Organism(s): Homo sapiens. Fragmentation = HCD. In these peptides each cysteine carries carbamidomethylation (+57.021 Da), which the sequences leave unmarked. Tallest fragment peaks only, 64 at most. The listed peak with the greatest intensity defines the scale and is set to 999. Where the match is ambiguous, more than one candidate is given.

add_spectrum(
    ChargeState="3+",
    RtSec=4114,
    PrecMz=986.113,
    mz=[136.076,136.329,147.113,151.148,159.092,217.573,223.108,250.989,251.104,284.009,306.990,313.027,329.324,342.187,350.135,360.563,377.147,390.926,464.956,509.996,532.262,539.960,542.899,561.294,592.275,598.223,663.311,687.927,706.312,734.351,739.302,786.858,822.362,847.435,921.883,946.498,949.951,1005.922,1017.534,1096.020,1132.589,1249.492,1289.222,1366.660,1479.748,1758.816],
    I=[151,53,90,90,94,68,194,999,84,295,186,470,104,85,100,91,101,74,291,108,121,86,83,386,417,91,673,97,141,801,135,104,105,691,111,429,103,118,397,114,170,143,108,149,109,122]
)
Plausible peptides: {"SYSGWGGSSGHDAPMIAYDAVLAAGDSWK": "90%"}
Molecular formula: C131H186N34O43S
Share of listed intensity explained: 51%
Bond coverage: 11 of 28
Order taken from the database: S1-Y2, S3-A13, P14-M15, A17-D19, G25-W28
Labelled peaks:
136.076 Imm-Y
147.113 y_1
159.092 Imm-W
223.108 a_2
251.104 b_2
342.187 int. PMI
350.135 int. AYD
377.147 b_4-18
592.275 y_5
663.311 y_6
734.351 y_7
739.302 b_15^2
847.435 y_8
946.498 y_9
1005.922 b_20^2
1017.534 y_10
1249.492 b_13
1366.660 y_13
1479.748 y_14